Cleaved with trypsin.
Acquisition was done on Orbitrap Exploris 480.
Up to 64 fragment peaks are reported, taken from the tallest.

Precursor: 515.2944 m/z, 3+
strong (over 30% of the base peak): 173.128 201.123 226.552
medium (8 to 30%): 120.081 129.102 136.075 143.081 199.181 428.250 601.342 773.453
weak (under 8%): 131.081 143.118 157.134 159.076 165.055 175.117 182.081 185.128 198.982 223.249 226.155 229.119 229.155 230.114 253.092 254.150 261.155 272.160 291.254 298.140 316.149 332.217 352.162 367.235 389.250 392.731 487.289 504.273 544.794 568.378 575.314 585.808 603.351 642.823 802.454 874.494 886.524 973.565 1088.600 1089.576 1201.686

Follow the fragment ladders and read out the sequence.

Precursor neutral mass is 1542.861 Da (m/z 515.2944, charge state 3+).

Reading the y ions from the C-terminus, with water plus a proton (19.018) as the start:
y2 261.155: +242.137 = tentatively E + L/I, or K + N, order unknown
y3 389.250: +128.095 = K
y4 504.273: +115.023 = D
y5 603.351: +99.078 = V
y7 773.453: +170.102 = tentatively A + V, or G + L/I, order unknown
y8 886.524: +113.071 = L/I
y9 973.565: +87.041 = S
y10 1088.600: +115.035 = D
y11 1201.686: +113.086 = L/I
Taking the last y ion from MH+ leaves 342.18 = tentatively R + W, order unknown

b-ion ladder, read starting at the N-terminus, from a single proton (1.007):
b2 143.081: +142.074 = perhaps A + A
b3 230.114: +87.033 = S

Joining the ladders at b 230.114 and y 1201.686: 113.08 = L/I

Combined: <142.074>SLLDSL<170.102>VDK<242.137>. These steps give only the mass of each gap. I and L are not distinguished.

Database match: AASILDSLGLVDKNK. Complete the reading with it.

AA accounts for the 142.074 gap (calc. 142.074).
GL accounts for the 170.102 gap (calc. 170.106).
NK accounts for the 242.137 gap (calc. 242.138).
Peptide mass: 1542.862 Da (calculated).

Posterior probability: 0.99
What each peak is: y1-18 = 129.102 | y2^2 = 131.081 | b2 = 143.081 | b3 = 230.114 | internal ASI-18 = 254.150 | y2 = 261.155 | internal ASI = 272.160 | internal LDS-18 = 298.140 | internal LDS = 316.149 | y3 = 389.250 | y9^2 = 487.289 | y4 = 504.273 | y10^2 = 544.794 | y11^2 = 601.342 | y5 = 603.351 | y7 = 773.453 | y8 = 886.524 | y9 = 973.565 | y10 = 1088.600 | y11 = 1201.686